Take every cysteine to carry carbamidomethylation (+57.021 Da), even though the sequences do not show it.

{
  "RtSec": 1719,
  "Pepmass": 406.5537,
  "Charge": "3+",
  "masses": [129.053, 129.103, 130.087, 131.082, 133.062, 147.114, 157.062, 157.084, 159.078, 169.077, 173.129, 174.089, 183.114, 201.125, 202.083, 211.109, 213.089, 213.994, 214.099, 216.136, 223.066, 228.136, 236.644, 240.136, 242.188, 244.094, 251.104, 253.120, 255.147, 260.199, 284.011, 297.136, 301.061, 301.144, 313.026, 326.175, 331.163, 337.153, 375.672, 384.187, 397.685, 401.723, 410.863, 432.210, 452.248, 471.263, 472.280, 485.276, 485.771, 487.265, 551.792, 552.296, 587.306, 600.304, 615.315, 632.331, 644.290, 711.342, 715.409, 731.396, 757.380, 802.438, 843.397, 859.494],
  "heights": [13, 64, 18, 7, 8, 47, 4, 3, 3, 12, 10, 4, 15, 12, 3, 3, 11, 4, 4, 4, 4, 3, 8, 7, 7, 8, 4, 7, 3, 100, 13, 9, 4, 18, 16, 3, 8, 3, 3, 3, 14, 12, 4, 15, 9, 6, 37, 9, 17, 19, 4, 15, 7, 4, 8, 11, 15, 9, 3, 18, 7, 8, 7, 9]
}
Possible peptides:
1) [Carbamyl]-AMLKVQEDIK	80%
Measured neutral mass: 1216.639 Da
Fragment annotation:
m/z 129.103: y1-H2O
m/z 130.087: y1-NH3
m/z 147.114: y1
m/z 242.188: y2-H2O
m/z 260.199: y2
m/z 485.276: int(KVQE)
m/z 632.331: y5
m/z 731.396: y6
m/z 859.494: y7

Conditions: Sample: Homo sapiens. Peptides were produced with trypsin as the protease. Peptide fragmentation: HCD.